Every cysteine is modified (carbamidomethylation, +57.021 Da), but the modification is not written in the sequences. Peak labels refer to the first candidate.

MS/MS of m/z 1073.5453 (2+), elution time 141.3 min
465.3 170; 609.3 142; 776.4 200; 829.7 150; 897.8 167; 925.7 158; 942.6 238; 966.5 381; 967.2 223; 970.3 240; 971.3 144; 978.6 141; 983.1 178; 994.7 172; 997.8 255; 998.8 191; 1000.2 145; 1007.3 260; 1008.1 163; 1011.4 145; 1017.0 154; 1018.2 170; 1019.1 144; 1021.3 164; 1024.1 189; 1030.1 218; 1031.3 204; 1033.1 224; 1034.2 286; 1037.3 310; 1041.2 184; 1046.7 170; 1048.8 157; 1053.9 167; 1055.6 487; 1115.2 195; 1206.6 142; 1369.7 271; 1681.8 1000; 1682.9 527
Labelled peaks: [(609.3, "y5"), (970.3, "y8 +VFD"), (1681.8, "y15"), (966.5, "y17++ +HL"), (465.3, "b4"), (983.1, "b18++"), (971.3, "y8 isotope"), (1682.9, "y15 isotope")]
Interpretation: TIHLPSGEILDVFDAAERY
Estimated probability: 0.90
Modified residues: none
Formula: C97H148N24O31
Theoretical neutral mass: 2145.0742 Da
Explained intensity: 30%
Backbone bonds with an ion: 5 of 18
Protein's organism: Homo sapiens
Observed mass: 2145.076 Da

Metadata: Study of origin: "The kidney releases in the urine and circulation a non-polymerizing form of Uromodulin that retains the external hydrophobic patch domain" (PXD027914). Sample: Homo sapiens. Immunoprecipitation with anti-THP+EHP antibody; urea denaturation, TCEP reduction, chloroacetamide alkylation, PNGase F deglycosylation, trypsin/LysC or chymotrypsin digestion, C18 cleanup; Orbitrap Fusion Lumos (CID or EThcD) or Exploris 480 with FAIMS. Digestion protease: chymotrypsin. The peptide ions were fragmented by CID. MS2 resolution: low (0.5 m/z tolerance).